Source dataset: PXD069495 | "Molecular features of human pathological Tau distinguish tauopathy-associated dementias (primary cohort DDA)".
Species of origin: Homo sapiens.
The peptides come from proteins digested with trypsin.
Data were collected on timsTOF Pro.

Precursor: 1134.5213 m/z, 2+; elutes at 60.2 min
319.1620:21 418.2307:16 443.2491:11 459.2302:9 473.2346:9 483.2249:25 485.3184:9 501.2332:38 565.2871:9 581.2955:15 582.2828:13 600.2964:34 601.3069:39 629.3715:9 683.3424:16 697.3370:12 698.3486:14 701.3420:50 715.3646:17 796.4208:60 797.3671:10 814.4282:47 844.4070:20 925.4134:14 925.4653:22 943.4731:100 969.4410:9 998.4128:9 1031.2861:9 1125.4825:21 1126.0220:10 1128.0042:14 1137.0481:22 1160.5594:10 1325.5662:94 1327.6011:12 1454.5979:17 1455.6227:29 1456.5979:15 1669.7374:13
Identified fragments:
b10 943.4731
y12 1325.5662
b9-H2O 796.4208
b8 701.3420
b9 814.4282
b6 501.2332
b7 600.2964
b6-H2O 483.2249
b10-H2O 925.4653
y3 319.1620
y13 1454.5979
b8-H2O 683.3424
y4 418.2307
y5 581.2955
y9 925.4134
b7-H2O 582.2828
b17-H2O 1669.7374
internal-VTLE 443.2491
prec-NH3^2 1126.0220
y7 797.3671
a6 473.2346
Suggested sequence: GGSEAVVTLEPC(pam)EGADTYVN(deam)GK
Certainty: toss-up